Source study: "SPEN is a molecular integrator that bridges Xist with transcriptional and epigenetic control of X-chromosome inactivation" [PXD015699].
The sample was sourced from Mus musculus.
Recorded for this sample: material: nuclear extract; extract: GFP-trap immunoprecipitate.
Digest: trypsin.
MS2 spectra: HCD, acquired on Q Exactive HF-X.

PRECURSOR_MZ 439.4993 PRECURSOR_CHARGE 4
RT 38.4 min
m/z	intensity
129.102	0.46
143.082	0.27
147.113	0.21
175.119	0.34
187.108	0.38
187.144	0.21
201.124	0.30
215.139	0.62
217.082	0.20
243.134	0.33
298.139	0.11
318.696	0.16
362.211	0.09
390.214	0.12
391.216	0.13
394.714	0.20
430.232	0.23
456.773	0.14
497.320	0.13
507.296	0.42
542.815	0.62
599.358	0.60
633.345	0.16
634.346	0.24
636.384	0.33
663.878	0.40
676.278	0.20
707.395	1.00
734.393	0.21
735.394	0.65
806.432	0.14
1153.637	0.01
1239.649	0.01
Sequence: LEVSELATVKRPQER
Reliability: 0.99
Could also be: nothing close
Elemental formula: C75H131N23O25 | Explained intensity: 57% | Cleavages seen: 8 of 14 | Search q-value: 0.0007 | Protein: Transcriptional regulator ATRX (Atrx, Q61687) | Protein positions: 1636-1650 | Precursor neutral mass: 1753.968 Da | Order taken from the database: L1-E2, V9-E14
Explained peaks:
175.119: y1
187.108: int VS
201.124: int TV
215.139: a2
217.082: int SE
243.134: b2
362.211: y9^3+
456.773: y7^2+
507.296: y8^2+
542.815: y9^2+
599.358: y10^2+
663.878: y11^2+
707.395: y12^2+